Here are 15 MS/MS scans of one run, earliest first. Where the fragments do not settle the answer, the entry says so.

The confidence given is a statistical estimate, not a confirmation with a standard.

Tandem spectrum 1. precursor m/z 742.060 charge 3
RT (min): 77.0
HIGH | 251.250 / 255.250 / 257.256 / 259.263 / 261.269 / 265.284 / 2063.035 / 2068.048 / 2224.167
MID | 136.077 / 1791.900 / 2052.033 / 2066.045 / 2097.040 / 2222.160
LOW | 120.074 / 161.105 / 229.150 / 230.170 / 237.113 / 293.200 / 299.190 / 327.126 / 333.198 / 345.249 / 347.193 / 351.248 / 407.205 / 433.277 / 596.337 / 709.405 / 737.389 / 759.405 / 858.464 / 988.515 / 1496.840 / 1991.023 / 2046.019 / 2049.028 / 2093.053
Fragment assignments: 136.077 [imm. Y], 433.277 [b1], 596.337 [b2], 709.405 [y3], 759.405 [b3], 858.464 [b4], 1791.900 [y11], 2224.167 [parent]
Assignment: (+304.21)-QYYVLC(+57.02)NNREEK(+304.21), 0.90
Calculated monoisotopic mass: 2223.1603 Da
Share of listed intensity explained: 20%
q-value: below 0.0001
Organism: Cricetulus griseus
Observed mass: 2223.158 Da

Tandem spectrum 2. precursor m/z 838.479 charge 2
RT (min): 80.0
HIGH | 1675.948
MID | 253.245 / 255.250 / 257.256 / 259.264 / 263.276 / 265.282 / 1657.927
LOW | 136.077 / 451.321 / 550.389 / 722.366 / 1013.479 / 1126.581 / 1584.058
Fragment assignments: 136.077 [imm. Y], 451.321 [y1], 550.389 [y2], 722.366 [b4], 1013.479 [b6], 1126.581 [b7], 1675.948 [parent]
Assignment: (+304.21)-SSENYQIVK(+304.21), 0.90
Calculated monoisotopic mass: 1674.9438 Da
Share of listed intensity explained: 42%
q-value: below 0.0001
Observed mass: 1674.943 Da

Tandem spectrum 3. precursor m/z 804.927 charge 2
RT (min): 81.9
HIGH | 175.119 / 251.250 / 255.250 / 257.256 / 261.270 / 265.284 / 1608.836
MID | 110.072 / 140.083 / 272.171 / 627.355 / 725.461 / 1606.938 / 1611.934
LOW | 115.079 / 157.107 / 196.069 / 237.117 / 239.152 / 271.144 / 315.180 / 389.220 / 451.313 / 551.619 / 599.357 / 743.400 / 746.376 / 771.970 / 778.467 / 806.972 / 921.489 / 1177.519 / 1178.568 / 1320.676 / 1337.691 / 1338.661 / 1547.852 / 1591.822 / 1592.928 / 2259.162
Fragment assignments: 110.072 [imm. H], 157.107 [y1-H2O], 175.119 [y1], 272.171 [y2], 599.357 [a3], 627.355 [b3], 921.489 [b5], 1337.691 [b9], 1608.836 [parent]
Assignment: (+304.21)-ANHFFTVTDPR, 0.90
Calculated monoisotopic mass: 1607.8381 Da
Share of listed intensity explained: 33%
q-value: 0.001
Observed mass: 1607.839 Da

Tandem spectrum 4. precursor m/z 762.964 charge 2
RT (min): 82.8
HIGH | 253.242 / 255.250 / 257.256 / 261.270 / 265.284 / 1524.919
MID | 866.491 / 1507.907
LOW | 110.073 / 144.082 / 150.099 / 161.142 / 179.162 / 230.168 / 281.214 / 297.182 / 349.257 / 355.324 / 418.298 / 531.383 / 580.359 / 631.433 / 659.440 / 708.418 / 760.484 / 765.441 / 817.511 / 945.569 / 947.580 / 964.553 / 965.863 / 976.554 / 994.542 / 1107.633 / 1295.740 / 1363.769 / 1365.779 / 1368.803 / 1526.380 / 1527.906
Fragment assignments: 418.298 [b1], 531.383 [b2], 580.359 [y2], 659.440 [b3], 708.418 [y3], 760.484 [b4], 765.441 [y4], 817.511 [b5], 866.491 [y5], 945.569 [b6], 994.542 [y6], 1107.633 [y7], 1524.919 [parent]
Assignment: (+304.21)-LLQTGQEK(+304.21), 0.90
Calculated monoisotopic mass: 1523.9168 Da
Share of listed intensity explained: 27%
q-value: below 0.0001
Observed mass: 1523.913 Da

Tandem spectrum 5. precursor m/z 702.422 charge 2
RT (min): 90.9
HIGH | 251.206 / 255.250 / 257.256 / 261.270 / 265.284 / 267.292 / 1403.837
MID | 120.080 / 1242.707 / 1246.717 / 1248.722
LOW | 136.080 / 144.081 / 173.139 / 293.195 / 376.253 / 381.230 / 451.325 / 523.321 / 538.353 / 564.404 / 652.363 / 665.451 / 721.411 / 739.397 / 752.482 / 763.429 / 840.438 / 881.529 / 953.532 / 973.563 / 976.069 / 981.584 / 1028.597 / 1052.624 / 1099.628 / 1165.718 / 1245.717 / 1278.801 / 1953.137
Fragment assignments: 120.080 [imm. F], 376.253 [b1], 451.325 [y1], 523.321 [b2], 564.404 [y2], 652.363 [b3], 665.451 [y3], 739.397 [b4], 752.482 [y4], 840.438 [b5], 881.529 [y5], 953.532 [b6], 1028.597 [y6], 1403.837 [parent]
Assignment: (+304.21)-AFESTLK(+304.21), 0.90
Calculated monoisotopic mass: 1402.8317 Da
Share of listed intensity explained: 15%
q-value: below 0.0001
Observed mass: 1402.829 Da

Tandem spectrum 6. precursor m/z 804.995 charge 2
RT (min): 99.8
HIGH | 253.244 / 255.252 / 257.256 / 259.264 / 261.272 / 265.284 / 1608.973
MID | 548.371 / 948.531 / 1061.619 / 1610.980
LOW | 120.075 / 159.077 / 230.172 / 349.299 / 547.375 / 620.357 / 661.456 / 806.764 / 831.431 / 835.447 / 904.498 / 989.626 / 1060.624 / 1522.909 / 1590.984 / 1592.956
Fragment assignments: 548.371 [y2], 620.357 [b3], 661.456 [y3], 835.447 [b5], 948.531 [b6], 989.626 [y6], 1061.619 [b7], 1608.973 [parent]
Assignment: (+304.21)-TVDSQLLPK(+304.21), 0.90
Calculated monoisotopic mass: 1607.9744 Da
Share of listed intensity explained: 35%
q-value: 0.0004
Observed mass: 1607.975 Da

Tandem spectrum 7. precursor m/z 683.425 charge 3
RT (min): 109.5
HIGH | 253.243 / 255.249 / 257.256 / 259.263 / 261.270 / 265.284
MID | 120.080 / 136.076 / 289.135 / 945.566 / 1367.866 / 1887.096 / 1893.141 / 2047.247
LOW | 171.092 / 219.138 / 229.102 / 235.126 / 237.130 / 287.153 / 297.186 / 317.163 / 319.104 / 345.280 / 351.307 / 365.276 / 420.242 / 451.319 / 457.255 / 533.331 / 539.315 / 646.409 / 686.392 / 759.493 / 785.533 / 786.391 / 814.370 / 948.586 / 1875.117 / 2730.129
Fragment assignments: 136.076 [imm. Y], 420.242 [b1], 451.319 [y1], 533.331 [b2], 646.409 [b3], 759.493 [b4], 945.566 [b6]
Assignment: (+304.21)-DLILADYGK(+304.21)K(+304.21), 0.90
Calculated monoisotopic mass: 2047.2499 Da
Share of listed intensity explained: 5%
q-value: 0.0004
Observed mass: 2047.253 Da

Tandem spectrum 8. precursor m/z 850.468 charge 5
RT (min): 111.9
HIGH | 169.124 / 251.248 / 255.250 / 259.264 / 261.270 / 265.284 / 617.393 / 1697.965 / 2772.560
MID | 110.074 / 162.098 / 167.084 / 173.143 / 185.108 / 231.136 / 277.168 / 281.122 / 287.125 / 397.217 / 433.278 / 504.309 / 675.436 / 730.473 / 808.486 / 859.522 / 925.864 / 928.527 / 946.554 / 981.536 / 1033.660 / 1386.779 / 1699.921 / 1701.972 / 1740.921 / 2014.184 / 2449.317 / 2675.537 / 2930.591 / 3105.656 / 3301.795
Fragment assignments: 110.074 [imm. H], 433.278 [b1], 504.309 [b2], 617.393 [b3], 730.473 [b4], 859.522 [b5], 928.527 [b6-H2O], 946.554 [b6], 981.536 [int(PDAQHK(+304.21))], 1033.660 [y7], 1386.779 [y20 2+], 2014.184 [y13], 2675.537 [y19], 2772.560 [y20]
Assignment: (+304.21)-QAILESPVSSC(+57.02)PPELANHPDAQHK(+304.21)PGTILTK(+304.21), 0.90
Calculated monoisotopic mass: 4247.3194 Da
Share of listed intensity explained: 27%
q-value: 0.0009
Organism: Cricetulus griseus
Observed mass: 4247.304 Da

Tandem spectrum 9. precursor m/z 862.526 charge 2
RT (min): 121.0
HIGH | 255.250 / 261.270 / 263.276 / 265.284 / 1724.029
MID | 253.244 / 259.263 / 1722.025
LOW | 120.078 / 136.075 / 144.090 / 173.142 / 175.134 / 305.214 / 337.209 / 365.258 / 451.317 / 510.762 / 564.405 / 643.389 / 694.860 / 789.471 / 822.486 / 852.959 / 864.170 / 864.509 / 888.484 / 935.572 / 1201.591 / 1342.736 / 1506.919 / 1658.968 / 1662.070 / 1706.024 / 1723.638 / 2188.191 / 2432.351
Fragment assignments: 305.214 [cleaved tag], 451.317 [y1], 564.405 [y2], 789.471 [b5], 822.486 [y4], 935.572 [y5], 1724.029 [parent]
Assignment: (+304.21)-QGSLVLEELK(+304.21), 0.90
Calculated monoisotopic mass: 1723.0377 Da
Share of listed intensity explained: 30%
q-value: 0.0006
Observed mass: 1723.037 Da

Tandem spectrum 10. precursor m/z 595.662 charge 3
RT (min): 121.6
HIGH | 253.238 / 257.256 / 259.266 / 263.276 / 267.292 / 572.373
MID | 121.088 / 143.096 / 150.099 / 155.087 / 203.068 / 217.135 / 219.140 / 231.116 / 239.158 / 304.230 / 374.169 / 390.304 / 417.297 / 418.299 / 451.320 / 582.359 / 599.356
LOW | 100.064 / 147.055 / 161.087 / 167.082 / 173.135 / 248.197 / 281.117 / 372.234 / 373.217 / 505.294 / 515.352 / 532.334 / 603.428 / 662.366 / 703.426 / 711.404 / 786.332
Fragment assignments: 390.304 [a1], 418.299 [b1], 451.320 [y1], 515.352 [b2], 572.373 [b3], 582.359 [y2], 711.404 [y3]
Assignment: (+304.21)-IPGPFEEEMK(+304.21), 0.99
Calculated monoisotopic mass: 1783.9676 Da
Share of listed intensity explained: 18%
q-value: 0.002
Organism: Cricetulus griseus
Observed mass: 1783.964 Da

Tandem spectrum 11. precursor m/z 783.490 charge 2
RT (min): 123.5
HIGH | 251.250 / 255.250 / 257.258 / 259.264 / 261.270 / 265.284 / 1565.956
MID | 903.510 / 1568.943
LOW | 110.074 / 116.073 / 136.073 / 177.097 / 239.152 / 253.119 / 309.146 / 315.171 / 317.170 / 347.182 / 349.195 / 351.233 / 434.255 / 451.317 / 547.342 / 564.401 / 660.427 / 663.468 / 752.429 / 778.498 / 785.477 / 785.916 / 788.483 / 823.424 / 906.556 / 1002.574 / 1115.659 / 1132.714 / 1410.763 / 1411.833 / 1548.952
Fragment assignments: 434.255 [b1], 451.317 [y1], 547.342 [b2], 564.401 [y2], 660.427 [b3], 663.468 [y3], 778.498 [y4], 788.483 [b4], 903.510 [b5], 906.556 [y5], 1002.574 [b6], 1115.659 [b7], 1132.714 [y7]
Assignment: (+304.21)-EILQDVIK(+304.21), 0.80; or (+304.21)-ELIQDVLK(+304.21), 0.10
The I/L forms fit the peaks equally well.
Observed mass: 1564.965 Da

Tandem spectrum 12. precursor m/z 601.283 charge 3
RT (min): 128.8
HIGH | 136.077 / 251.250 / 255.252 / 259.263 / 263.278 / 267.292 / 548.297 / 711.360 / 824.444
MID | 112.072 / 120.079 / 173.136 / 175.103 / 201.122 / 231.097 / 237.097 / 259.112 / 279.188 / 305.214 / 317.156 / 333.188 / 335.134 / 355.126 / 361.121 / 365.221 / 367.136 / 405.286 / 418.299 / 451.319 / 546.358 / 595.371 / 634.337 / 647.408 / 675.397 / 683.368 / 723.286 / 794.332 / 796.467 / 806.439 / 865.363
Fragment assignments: 305.214 [cleaved tag], 418.299 [b1], 546.358 [b2], 647.408 [a3], 675.397 [b3], 723.286 [y5], 794.332 [y6], 806.439 [b4], 865.363 [y7]
Assignment: (+304.21)-LQEMMAAMC(+57.02)QER, 0.90
Calculated monoisotopic mass: 1800.8316 Da
Share of listed intensity explained: 11%
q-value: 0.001
Observed mass: 1800.827 Da
Further peaks fit a co-eluting peptide: (+304.21)-GADYLVTEVENGGSLGSK(+304.21)/4 at m/z 601.82, with 451.319 [y1], 548.297 [b3], 595.371 [y3], 711.360 [b4], 824.444 [b5]

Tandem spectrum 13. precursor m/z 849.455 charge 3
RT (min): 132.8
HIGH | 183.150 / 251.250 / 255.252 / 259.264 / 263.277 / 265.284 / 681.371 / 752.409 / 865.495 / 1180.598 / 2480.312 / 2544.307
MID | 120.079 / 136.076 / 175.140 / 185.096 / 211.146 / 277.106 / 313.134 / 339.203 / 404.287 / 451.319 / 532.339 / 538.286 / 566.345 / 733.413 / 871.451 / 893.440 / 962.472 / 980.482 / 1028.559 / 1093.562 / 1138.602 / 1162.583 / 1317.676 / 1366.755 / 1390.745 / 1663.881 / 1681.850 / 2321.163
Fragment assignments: 136.076 [imm. Y], 339.203 [int(PIQ)], 404.287 [b1], 451.319 [y1], 532.339 [b2], 566.345 [y2], 681.371 [y3], 733.413 [b4], 752.409 [y4], 865.495 [y5], 893.440 [b5], 962.472 [b6-H2O], 980.482 [b6], 1028.559 [y6], 1093.562 [b7], 1138.602 [y7-H2O], 1162.583 [b8-H2O], 1180.598 [b8], 1366.755 [y9], 1390.745 [b10], 1681.850 [b12]
Assignment: (+304.21)-VQSNC(+57.02)SLSPIQYLADDK(+304.21), 0.99
Calculated monoisotopic mass: 2545.3343 Da
Share of listed intensity explained: 39%
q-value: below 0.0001
Observed mass: 2545.343 Da

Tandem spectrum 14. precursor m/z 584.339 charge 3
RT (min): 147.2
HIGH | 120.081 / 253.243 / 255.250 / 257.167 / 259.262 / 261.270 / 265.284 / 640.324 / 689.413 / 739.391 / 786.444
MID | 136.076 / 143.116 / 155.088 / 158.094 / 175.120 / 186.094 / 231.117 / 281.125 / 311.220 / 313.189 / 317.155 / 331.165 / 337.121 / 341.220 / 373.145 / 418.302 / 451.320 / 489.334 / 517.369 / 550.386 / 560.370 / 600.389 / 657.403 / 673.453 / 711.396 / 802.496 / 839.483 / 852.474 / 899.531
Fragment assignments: 136.076 [imm. Y], 158.094 [y1-NH3], 175.120 [y1], 600.389 [y6], 640.324 [b3], 657.403 [y7], 711.396 [a4], 739.391 [b4], 786.444 [y8], 852.474 [b5], 899.531 [y9]
Assignment: (+304.21)-DYGVLLEGAGIALR, 0.99
Calculated monoisotopic mass: 1749.9950 Da
Share of listed intensity explained: 21%
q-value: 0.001
Organism: Cricetulus griseus
Observed mass: 1749.995 Da

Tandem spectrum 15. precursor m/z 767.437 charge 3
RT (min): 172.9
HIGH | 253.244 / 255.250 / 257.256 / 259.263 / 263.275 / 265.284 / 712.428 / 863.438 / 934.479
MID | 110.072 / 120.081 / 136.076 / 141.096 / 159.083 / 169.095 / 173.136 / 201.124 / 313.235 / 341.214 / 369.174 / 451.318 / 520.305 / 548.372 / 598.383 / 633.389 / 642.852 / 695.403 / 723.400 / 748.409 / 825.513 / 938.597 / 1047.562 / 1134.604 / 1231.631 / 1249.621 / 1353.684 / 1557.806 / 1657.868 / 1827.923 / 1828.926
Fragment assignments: 120.081 [imm. F], 201.124 [int(LS)], 451.318 [y1], 520.305 [b3], 598.383 [y2], 633.389 [b4], 695.403 [y3-NH3], 712.428 [y3], 748.409 [b5], 825.513 [y4], 863.438 [b6], 934.479 [b7], 938.597 [y5], 1047.562 [b8], 1134.604 [b9], 1249.621 [b10]
Assignment: (+304.21)-SGALDDALSDILINFK(+304.21), 0.99
Calculated monoisotopic mass: 2299.2921 Da
Share of listed intensity explained: 40%
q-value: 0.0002
Observed mass: 2299.289 Da

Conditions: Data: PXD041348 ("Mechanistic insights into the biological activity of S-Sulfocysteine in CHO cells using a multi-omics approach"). The material is from Cricetulus griseus. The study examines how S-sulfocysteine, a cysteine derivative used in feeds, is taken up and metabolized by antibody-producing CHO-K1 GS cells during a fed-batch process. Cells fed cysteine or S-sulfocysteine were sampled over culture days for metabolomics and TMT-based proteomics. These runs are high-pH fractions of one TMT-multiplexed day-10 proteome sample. Enzymatic digestion was performed using trypsin. The instrument used was timsTOF Pro.